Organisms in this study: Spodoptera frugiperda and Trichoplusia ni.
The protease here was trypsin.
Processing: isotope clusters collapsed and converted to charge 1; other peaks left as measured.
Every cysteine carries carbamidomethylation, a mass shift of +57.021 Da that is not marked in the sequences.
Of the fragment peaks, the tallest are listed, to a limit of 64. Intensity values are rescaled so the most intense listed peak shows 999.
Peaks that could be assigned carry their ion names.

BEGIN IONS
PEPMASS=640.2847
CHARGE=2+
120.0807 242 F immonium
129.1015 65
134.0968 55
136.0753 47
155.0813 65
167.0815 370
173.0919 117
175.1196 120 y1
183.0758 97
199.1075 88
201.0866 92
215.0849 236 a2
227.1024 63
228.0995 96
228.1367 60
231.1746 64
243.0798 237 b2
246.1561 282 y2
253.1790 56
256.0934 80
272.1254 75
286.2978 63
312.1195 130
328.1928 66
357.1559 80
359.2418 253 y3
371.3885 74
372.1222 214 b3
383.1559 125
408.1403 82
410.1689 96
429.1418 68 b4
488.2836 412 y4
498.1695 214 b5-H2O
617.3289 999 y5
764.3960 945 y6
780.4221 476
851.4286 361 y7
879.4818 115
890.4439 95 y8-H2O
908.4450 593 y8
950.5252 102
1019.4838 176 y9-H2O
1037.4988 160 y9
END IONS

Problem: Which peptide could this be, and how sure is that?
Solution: [Gln->pyro-Glu]-QMEGSFEEIAR
Probability correct: 99%

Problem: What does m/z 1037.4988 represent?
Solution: The peak at m/z 1037.4988 comes from y9, that is, the last 9 residues (EGSFEEIAR), charge 1+.

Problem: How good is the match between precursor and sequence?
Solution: We calculate m/z 640.2848, so the error is -0.2 ppm.

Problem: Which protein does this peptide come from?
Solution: DNA damage-binding protein 1 (LOC118275635, A0A9R0DQB9, Spodoptera frugiperda), residues 934 to 944; number of other genes with the same peptide: 2.

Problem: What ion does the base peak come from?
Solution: What appears at m/z 617.3289 is y5, namely the last 5 residues (EEIAR), charge 1+.